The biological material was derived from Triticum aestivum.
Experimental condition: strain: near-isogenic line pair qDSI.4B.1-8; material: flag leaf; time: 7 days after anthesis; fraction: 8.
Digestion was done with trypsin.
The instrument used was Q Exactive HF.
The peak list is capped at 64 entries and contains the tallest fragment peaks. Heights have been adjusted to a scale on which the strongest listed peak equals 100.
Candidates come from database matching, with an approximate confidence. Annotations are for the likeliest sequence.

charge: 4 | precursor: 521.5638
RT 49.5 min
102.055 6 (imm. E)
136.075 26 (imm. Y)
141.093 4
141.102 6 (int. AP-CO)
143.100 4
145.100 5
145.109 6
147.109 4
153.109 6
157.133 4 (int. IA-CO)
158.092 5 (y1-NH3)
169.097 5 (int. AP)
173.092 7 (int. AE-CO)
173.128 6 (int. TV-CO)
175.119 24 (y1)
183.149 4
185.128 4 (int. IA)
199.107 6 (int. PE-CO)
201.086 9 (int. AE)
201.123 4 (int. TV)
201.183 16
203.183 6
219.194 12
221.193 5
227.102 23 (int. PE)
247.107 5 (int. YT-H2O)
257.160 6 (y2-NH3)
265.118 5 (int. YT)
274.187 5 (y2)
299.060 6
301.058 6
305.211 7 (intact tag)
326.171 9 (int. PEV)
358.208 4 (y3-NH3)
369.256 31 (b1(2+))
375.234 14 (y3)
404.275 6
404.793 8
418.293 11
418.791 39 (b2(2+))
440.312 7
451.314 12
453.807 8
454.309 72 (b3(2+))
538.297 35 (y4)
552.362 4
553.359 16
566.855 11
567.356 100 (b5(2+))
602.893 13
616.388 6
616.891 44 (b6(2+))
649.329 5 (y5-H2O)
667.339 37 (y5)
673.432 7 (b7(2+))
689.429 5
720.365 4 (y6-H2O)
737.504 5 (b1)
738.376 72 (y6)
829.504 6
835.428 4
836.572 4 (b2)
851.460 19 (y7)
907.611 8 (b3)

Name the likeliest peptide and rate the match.
[+304.2054]-K[+304.2054]VAPEVIAEYTVR
Conf.: confident

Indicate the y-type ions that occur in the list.
y1, y2, y3, y4, y5, y6 and y7.